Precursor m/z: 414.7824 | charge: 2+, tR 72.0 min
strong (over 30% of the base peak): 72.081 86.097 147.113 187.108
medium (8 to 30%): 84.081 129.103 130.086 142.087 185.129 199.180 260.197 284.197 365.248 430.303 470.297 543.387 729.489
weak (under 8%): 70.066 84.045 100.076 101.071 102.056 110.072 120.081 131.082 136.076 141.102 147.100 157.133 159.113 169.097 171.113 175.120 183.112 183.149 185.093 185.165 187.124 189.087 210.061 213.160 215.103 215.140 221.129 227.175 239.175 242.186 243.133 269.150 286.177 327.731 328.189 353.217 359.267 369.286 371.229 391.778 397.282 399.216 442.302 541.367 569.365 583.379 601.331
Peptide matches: {"VK(cm)LAVLK": 0.75}
Precursor neutral mass: 827.550 Da
Marked peaks: 72.081 is immonium V; 84.081 is immonium K-NH3; 86.097 is immonium L/I; 129.103 is y1-H2O; 130.086 is y1-NH3; 147.113 is y1; 157.133 is int(LA-CO); 171.113 is int(AV); 185.129 is int(LA); 185.165 is int(VL-CO); 213.160 is int(VL); 242.186 is y2-H2O; 260.197 is y2; 269.150 is b2-NH3; 284.197 is int(LAV); 286.177 is b2; 359.267 is y3; 365.248 is y6(2+); 371.229 is int(K(cm)LA); 397.282 is int(LAVL); 430.303 is y4; 442.302 is a4; 470.297 is b4; 541.367 is a5; 543.387 is y5; 569.365 is b5; 729.489 is y6

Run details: Organisms in this study: Caenorhabditis elegans and Homo sapiens. Proteins were proteolysed with trypsin. Fragmentation: HCD; instrument: Q Exactive HF.